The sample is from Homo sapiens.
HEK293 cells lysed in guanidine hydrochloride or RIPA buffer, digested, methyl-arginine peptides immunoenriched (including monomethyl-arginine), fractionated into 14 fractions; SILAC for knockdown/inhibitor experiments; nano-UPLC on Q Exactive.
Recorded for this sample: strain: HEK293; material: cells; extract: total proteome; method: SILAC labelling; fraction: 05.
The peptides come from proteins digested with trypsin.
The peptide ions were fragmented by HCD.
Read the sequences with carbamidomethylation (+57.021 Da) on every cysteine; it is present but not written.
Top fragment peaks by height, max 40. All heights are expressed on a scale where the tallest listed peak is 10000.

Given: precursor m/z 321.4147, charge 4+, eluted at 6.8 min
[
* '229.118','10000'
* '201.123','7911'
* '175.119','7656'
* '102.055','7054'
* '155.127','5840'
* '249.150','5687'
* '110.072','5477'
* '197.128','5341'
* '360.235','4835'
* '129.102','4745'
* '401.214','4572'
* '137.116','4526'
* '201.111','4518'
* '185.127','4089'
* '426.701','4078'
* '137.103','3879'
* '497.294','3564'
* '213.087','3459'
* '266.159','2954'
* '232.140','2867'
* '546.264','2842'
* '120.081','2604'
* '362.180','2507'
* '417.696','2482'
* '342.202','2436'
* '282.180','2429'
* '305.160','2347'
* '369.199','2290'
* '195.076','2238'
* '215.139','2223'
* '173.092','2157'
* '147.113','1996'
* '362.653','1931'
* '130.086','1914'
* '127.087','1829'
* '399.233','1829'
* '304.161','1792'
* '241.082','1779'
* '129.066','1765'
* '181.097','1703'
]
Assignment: VELAEEDHGRK (99%)
Mods: none
Molecular formula: C53H87N17O20
Monoisotopic mass: 1281.6313 Da
Mass error: -1.3 ppm
Explained intensity: 43%
Bonds covered: 5 of 10
Protein: Serine/threonine-protein kinase WNK2 (WNK2, Q9Y3S1)
Protein positions: 461-471
Measured neutral mass: 1281.630 Da
Order not fixed by the main ion series: V1-E2, A4-D7, G9-R10
What each peak is: 102.06 imm(E) | 110.07 imm(H) | 129.10 y1-H2O | 130.09 y1-NH3 | 147.11 y1 | 201.12 a2 | 229.12 b2 | 249.15 y4++ | 342.20 b3 | 360.24 y3 | 362.18 y6-H2O++ | 426.70 y7-H2O++ | 497.29 y4